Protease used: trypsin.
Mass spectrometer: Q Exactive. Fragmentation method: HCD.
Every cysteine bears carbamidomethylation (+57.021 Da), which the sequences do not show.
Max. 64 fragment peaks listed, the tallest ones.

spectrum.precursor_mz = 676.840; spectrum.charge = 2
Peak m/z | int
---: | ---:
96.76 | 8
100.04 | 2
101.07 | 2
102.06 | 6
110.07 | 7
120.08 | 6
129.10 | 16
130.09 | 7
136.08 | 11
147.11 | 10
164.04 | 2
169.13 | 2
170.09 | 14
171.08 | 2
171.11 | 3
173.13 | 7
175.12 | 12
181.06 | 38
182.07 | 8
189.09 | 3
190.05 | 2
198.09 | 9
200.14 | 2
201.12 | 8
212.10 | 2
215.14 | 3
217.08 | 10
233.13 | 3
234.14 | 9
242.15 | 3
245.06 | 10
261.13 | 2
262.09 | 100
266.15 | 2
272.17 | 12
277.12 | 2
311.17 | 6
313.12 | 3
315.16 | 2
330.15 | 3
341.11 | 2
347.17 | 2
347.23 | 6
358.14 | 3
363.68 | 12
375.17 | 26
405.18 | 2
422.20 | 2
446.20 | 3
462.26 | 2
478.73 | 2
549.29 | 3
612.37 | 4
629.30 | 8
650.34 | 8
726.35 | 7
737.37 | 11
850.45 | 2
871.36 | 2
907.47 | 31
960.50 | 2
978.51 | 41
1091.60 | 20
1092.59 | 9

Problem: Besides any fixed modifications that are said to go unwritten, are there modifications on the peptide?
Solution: Yes. What should be reported: oxidation on M2.

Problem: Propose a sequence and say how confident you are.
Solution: NM[+15.9949]IAGLSTSDLSK
Conf.: high
Other contenders: none close

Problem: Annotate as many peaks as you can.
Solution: 129.10: y1-H2O | 130.09: y1-NH3 | 147.11: y1 | 171.08: internal ST-H2O | 171.11: internal GL | 173.13: internal LS-CO | 189.09: internal ST | 198.09: b2-CH4SO | 201.12: internal LS | 233.13: internal M[+15.9949]I-CO | 234.14: y2 | 242.15: internal IAG | 245.06: b2-NH3 | 261.13: internal M[+15.9949]I | 262.09: b2 | 311.17: b3-CH4SO | 347.17: a3 | 347.23: y3 | 358.14: b3-NH3 | 375.17: b3 | 446.20: b4 | 462.26: y4 | 549.29: y5 | 650.34: y6 | 737.37: y7 | 850.45: y8 | 907.47: y9 | 960.50: y10-H2O | 978.51: y10 | 1091.60: y11

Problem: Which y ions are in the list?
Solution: y1, y2, y3, y4, y5, y6, y7, y8, y9, y10 and y11.

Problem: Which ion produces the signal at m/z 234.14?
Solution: m/z 234.14 is due to y2, that is, the last 2 residues (SK), charge 1+.